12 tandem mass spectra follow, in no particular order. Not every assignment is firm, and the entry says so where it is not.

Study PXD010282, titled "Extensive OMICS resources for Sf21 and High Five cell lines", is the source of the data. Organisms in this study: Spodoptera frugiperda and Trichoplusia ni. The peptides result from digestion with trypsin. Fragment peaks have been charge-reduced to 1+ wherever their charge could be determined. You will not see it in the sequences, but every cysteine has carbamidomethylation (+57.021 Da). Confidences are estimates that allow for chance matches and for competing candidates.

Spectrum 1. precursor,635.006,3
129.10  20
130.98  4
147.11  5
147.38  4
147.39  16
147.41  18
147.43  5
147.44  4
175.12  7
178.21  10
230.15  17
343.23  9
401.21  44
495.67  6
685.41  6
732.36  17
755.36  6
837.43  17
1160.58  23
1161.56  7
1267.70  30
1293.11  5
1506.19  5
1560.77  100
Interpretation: TKLPPNADLSRPPDPER
Conf.: 90%
Bonds covered: 6 of 16; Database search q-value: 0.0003
Identified fragments:
129.10  20 = unassigned
130.98  4 = unassigned
147.11  5 = unassigned
147.38  4 = unassigned
147.39  16 = unassigned
147.41  18 = unassigned
147.43  5 = unassigned
147.44  4 = unassigned
175.12  7 = y1
178.21  10 = unassigned
230.15  17 = b2
343.23  9 = b3
401.21  44 = y3
495.67  6 = unassigned
685.41  6 = unassigned
732.36  17 = y13++
755.36  6 = unassigned
837.43  17 = b8
1160.58  23 = unassigned
1161.56  7 = unassigned
1267.70  30 = unassigned
1293.11  5 = unassigned
1506.19  5 = unassigned
1560.77  100 = y14

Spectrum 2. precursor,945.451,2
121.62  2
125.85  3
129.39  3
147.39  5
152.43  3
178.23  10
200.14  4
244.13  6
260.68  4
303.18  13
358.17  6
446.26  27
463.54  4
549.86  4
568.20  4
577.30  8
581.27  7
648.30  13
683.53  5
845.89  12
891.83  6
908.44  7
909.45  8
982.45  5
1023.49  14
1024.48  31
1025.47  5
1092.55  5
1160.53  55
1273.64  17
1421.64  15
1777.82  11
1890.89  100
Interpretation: LSEGETLHDFISEEQR
Conf.: 90%
Bonds covered: 6 of 15; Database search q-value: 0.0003; Species: Trichoplusia ni
Identified fragments:
121.62  2 = unassigned
125.85  3 = unassigned
129.39  3 = unassigned
147.39  5 = unassigned
152.43  3 = unassigned
178.23  10 = unassigned
200.14  4 = unassigned
244.13  6 = unassigned
260.68  4 = unassigned
303.18  13 = y2
358.17  6 = unassigned
446.26  27 = unassigned
463.54  4 = unassigned
549.86  4 = unassigned
568.20  4 = unassigned
577.30  8 = unassigned
581.27  7 = unassigned
648.30  13 = y5
683.53  5 = unassigned
845.89  12 = unassigned
891.83  6 = unassigned
908.44  7 = y7
909.45  8 = y7 M+1
982.45  5 = b9
1023.49  14 = y8
1024.48  31 = unassigned
1025.47  5 = unassigned
1092.55  5 = unassigned
1160.53  55 = y9
1273.64  17 = y10
1421.64  15 = unassigned
1777.82  11 = unassigned
1890.89  100 = unassigned

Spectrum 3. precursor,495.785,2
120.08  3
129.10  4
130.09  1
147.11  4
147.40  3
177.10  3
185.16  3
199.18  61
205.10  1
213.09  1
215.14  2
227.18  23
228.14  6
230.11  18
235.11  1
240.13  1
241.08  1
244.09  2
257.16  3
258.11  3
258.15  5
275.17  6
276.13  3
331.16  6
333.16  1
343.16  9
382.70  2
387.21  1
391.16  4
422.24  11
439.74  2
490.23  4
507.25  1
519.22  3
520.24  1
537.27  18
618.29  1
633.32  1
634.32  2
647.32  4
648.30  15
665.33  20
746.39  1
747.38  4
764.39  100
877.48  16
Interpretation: LIVQDFQK
Conf.: 99%
Bonds covered: 7 of 7; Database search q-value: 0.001
Identified fragments:
120.08  3 = Imm-F
129.10  4 = y1-H2O
130.09  1 = y1-NH3
147.11  4 = y1
147.40  3 = unassigned
177.10  3 = unassigned
185.16  3 = unassigned
199.18  61 = a2
205.10  1 = unassigned
213.09  1 = unassigned
215.14  2 = unassigned
227.18  23 = b2
228.14  6 = int. VQ
230.11  18 = unassigned
235.11  1 = unassigned
240.13  1 = unassigned
241.08  1 = unassigned
244.09  2 = int. QD
257.16  3 = y2-H2O
258.11  3 = unassigned
258.15  5 = y2-NH3
275.17  6 = y2
276.13  3 = int. FQ
331.16  6 = unassigned
333.16  1 = unassigned
343.16  9 = int. VQD
382.70  2 = y6++
387.21  1 = unassigned
391.16  4 = int. QDF
422.24  11 = y3
439.74  2 = unassigned
490.23  4 = int. VQDF
507.25  1 = unassigned
519.22  3 = int. QDFQ
520.24  1 = y4-NH3
537.27  18 = y4
618.29  1 = unassigned
633.32  1 = unassigned
634.32  2 = unassigned
647.32  4 = y5-H2O
648.30  15 = y5-NH3
665.33  20 = y5
746.39  1 = y6-H2O
747.38  4 = unassigned
764.39  100 = y6
877.48  16 = y7

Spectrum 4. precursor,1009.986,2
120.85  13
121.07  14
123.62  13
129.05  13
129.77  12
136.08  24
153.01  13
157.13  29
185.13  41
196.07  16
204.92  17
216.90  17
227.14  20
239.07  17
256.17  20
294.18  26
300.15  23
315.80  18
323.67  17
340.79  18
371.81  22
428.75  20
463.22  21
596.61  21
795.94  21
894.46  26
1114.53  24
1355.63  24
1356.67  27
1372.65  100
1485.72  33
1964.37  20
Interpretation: AIADYLGSNGYTDALEAFK
Conf.: 90%
Bonds covered: 6 of 18; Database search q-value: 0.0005
Identified fragments:
120.85  13 = unassigned
121.07  14 = unassigned
123.62  13 = unassigned
129.05  13 = unassigned
129.77  12 = unassigned
136.08  24 = Imm-Y
153.01  13 = unassigned
157.13  29 = a2
185.13  41 = b2
196.07  16 = unassigned
204.92  17 = unassigned
216.90  17 = unassigned
227.14  20 = unassigned
239.07  17 = unassigned
256.17  20 = b3
294.18  26 = y2
300.15  23 = int. IAD
315.80  18 = unassigned
323.67  17 = unassigned
340.79  18 = unassigned
371.81  22 = unassigned
428.75  20 = unassigned
463.22  21 = unassigned
596.61  21 = unassigned
795.94  21 = unassigned
894.46  26 = y8
1114.53  24 = unassigned
1355.63  24 = unassigned
1356.67  27 = unassigned
1372.65  100 = y13
1485.72  33 = y14
1964.37  20 = unassigned

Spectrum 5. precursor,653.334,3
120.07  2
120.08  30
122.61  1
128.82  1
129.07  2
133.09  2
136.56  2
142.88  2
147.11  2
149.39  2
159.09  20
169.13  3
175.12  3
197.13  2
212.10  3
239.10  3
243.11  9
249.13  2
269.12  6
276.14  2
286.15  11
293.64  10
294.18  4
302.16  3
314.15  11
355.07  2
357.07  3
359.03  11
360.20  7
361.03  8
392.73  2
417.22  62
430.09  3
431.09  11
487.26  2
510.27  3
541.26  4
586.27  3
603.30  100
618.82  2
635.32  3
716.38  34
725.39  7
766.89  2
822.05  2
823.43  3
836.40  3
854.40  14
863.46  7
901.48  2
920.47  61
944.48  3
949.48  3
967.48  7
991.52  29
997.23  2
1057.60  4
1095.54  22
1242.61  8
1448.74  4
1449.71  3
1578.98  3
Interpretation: GAGGAPVSAGELAGFLWGGGAR
Conf.: 99%
Bonds covered: 13 of 21; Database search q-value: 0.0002; Species: Trichoplusia ni
Identified fragments:
120.07  2 = unassigned
120.08  30 = Imm-F
122.61  1 = unassigned
128.82  1 = unassigned
129.07  2 = b2
133.09  2 = unassigned
136.56  2 = unassigned
142.88  2 = unassigned
147.11  2 = unassigned
149.39  2 = unassigned
159.09  20 = Imm-W
169.13  3 = int. PV-CO
175.12  3 = y1
197.13  2 = int. PV
212.10  3 = unassigned
239.10  3 = unassigned
243.11  9 = b4
249.13  2 = unassigned
269.12  6 = unassigned
276.14  2 = unassigned
286.15  11 = y3-NH3
293.64  10 = y6-NH3++
294.18  4 = unassigned
302.16  3 = y6++
314.15  11 = b5
355.07  2 = unassigned
357.07  3 = unassigned
359.03  11 = unassigned
360.20  7 = y4
361.03  8 = unassigned
392.73  2 = unassigned
417.22  62 = y5
430.09  3 = unassigned
431.09  11 = unassigned
487.26  2 = unassigned
510.27  3 = b7
541.26  4 = int. PVSAGE
586.27  3 = y6-NH3
603.30  100 = y6
618.82  2 = unassigned
635.32  3 = unassigned
716.38  34 = y7
725.39  7 = unassigned
766.89  2 = unassigned
822.05  2 = unassigned
823.43  3 = unassigned
836.40  3 = b11-H2O
854.40  14 = b11
863.46  7 = y8
901.48  2 = unassigned
920.47  61 = y9
944.48  3 = unassigned
949.48  3 = b12-H2O
967.48  7 = b12
991.52  29 = y10
997.23  2 = unassigned
1057.60  4 = unassigned
1095.54  22 = b14
1242.61  8 = b15
1448.74  4 = y15
1449.71  3 = unassigned
1578.98  3 = unassigned

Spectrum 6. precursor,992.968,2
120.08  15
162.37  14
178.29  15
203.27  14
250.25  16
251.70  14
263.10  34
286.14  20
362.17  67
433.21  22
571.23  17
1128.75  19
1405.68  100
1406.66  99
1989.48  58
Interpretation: FDVAFPDNNFATEEQLK
Conf.: 90%
Bonds covered: 4 of 16; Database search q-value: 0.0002; Species: Trichoplusia ni
Identified fragments:
120.08  15 = Imm-F
162.37  14 = unassigned
178.29  15 = unassigned
203.27  14 = unassigned
250.25  16 = unassigned
251.70  14 = unassigned
263.10  34 = b2
286.14  20 = int. DVA
362.17  67 = b3
433.21  22 = b4
571.23  17 = unassigned
1128.75  19 = unassigned
1405.68  100 = y12
1406.66  99 = unassigned
1989.48  58 = unassigned

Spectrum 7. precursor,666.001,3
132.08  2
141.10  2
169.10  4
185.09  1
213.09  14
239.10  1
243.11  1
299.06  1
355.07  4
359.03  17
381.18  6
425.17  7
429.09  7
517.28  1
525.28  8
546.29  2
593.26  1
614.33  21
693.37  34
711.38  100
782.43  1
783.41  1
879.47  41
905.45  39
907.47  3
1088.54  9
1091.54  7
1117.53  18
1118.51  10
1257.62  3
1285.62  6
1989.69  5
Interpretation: RAEPAPAPDPDPAPPSASPR
Conf.: 90%
Bonds covered: 8 of 19; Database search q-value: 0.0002; Species: Trichoplusia ni
Identified fragments:
132.08  2 = unassigned
141.10  2 = int. PA-CO
169.10  4 = int. PA
185.09  1 = int. PS
213.09  14 = int. PD
239.10  1 = unassigned
243.11  1 = unassigned
299.06  1 = unassigned
355.07  4 = unassigned
359.03  17 = unassigned
381.18  6 = int. PAPD
425.17  7 = int. PDPD
429.09  7 = unassigned
517.28  1 = y5
525.28  8 = b5
546.29  2 = unassigned
593.26  1 = int. PAPDPD
614.33  21 = y6
693.37  34 = b7
711.38  100 = y7
782.43  1 = y8
783.41  1 = unassigned
879.47  41 = y9
905.45  39 = b9
907.47  3 = unassigned
1088.54  9 = unassigned
1091.54  7 = y11
1117.53  18 = b11
1118.51  10 = unassigned
1257.62  3 = unassigned
1285.62  6 = b13
1989.69  5 = unassigned

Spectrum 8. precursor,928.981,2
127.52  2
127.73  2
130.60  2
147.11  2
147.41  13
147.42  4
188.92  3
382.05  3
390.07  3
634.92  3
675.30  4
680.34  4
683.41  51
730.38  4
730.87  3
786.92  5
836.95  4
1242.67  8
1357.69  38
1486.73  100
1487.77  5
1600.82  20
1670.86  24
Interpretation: RLYLHPGLYEDELAAP
Conf.: 90%
Bonds covered: 5 of 15; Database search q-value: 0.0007; Species: Trichoplusia ni
Identified fragments:
127.52  2 = unassigned
127.73  2 = unassigned
130.60  2 = unassigned
147.11  2 = unassigned
147.41  13 = unassigned
147.42  4 = unassigned
188.92  3 = unassigned
382.05  3 = unassigned
390.07  3 = unassigned
634.92  3 = unassigned
675.30  4 = int. PGLYED
680.34  4 = unassigned
683.41  51 = b5
730.38  4 = unassigned
730.87  3 = unassigned
786.92  5 = unassigned
836.95  4 = unassigned
1242.67  8 = b10
1357.69  38 = b11
1486.73  100 = b12
1487.77  5 = unassigned
1600.82  20 = unassigned
1670.86  24 = b14

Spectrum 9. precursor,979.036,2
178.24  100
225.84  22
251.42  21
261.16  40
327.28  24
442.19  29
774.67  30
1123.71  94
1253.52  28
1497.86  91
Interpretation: QTTEPNYPELLLIAINK
Conf.: 60%
Identified fragments:
178.24  100 = unassigned
225.84  22 = unassigned
251.42  21 = unassigned
261.16  40 = y2
327.28  24 = unassigned
442.19  29 = b4-H2O
774.67  30 = unassigned
1123.71  94 = y10
1253.52  28 = unassigned
1497.86  91 = y13

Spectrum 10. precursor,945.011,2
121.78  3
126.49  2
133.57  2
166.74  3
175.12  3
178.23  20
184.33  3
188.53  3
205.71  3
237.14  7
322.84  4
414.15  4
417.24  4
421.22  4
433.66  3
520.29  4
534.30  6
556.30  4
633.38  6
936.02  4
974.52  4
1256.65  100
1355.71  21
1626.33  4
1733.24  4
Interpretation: LPSVHVPNALSLEDLER
Conf.: 90%
Bonds covered: 5 of 16; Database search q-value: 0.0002; Species: Trichoplusia ni
Identified fragments:
121.78  3 = unassigned
126.49  2 = unassigned
133.57  2 = unassigned
166.74  3 = unassigned
175.12  3 = y1
178.23  20 = unassigned
184.33  3 = unassigned
188.53  3 = unassigned
205.71  3 = unassigned
237.14  7 = int. VH
322.84  4 = unassigned
414.15  4 = unassigned
417.24  4 = y3
421.22  4 = int. PSVH
433.66  3 = unassigned
520.29  4 = int. PSVHV
534.30  6 = b5
556.30  4 = unassigned
633.38  6 = b6
936.02  4 = parent-H2O++
974.52  4 = y8
1256.65  100 = y11
1355.71  21 = y12
1626.33  4 = unassigned
1733.24  4 = unassigned

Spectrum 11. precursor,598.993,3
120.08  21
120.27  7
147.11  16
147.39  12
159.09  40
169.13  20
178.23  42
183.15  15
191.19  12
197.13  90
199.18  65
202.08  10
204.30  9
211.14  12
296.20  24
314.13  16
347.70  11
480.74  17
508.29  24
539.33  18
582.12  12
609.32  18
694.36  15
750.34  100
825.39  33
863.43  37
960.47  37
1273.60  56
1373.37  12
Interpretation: LIPVVPDTPLSNESWK
Conf.: 90%
Bonds covered: 5 of 15; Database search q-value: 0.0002; Species: Trichoplusia ni
Identified fragments:
120.08  21 = unassigned
120.27  7 = unassigned
147.11  16 = y1
147.39  12 = unassigned
159.09  40 = Imm-W
169.13  20 = int. PV-CO
178.23  42 = unassigned
183.15  15 = int. IP-CO
191.19  12 = unassigned
197.13  90 = int. PV
199.18  65 = a2
202.08  10 = int. SN
204.30  9 = unassigned
211.14  12 = int. IP
296.20  24 = int. PVV
314.13  16 = int. PDT
347.70  11 = unassigned
480.74  17 = y8++
508.29  24 = unassigned
539.33  18 = unassigned
582.12  12 = unassigned
609.32  18 = int. PVVPDT
694.36  15 = unassigned
750.34  100 = y6
825.39  33 = unassigned
863.43  37 = y7
960.47  37 = y8
1273.60  56 = y11
1373.37  12 = unassigned

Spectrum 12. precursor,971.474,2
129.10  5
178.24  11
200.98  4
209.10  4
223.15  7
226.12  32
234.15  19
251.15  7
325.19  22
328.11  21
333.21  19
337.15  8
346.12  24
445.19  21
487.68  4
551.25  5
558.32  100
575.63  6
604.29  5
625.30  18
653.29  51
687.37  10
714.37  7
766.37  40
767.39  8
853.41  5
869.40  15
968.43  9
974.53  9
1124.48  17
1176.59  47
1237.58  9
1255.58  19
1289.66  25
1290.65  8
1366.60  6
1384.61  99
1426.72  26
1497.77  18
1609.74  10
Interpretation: DTEVAHISDSSIEPQVSK
Conf.: 99%
Bonds covered: 11 of 17; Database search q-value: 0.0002; Species: Trichoplusia ni
Identified fragments:
129.10  5 = y1-H2O
178.24  11 = unassigned
200.98  4 = unassigned
209.10  4 = int. AH
223.15  7 = int. HI-CO
226.12  32 = int. PQ
234.15  19 = y2
251.15  7 = int. HI
325.19  22 = int. PQV
328.11  21 = b3-H2O
333.21  19 = y3
337.15  8 = unassigned
346.12  24 = b3
445.19  21 = b4
487.68  4 = unassigned
551.25  5 = unassigned
558.32  100 = y5
575.63  6 = unassigned
604.29  5 = unassigned
625.30  18 = a6
653.29  51 = b6
687.37  10 = y6
714.37  7 = unassigned
766.37  40 = b7
767.39  8 = unassigned
853.41  5 = b8
869.40  15 = unassigned
968.43  9 = b9
974.53  9 = y9
1124.48  17 = b11-H2O
1176.59  47 = y11
1237.58  9 = b12-H2O
1255.58  19 = b12
1289.66  25 = y12
1290.65  8 = unassigned
1366.60  6 = b13-H2O
1384.61  99 = b13
1426.72  26 = y13
1497.77  18 = y14
1609.74  10 = b15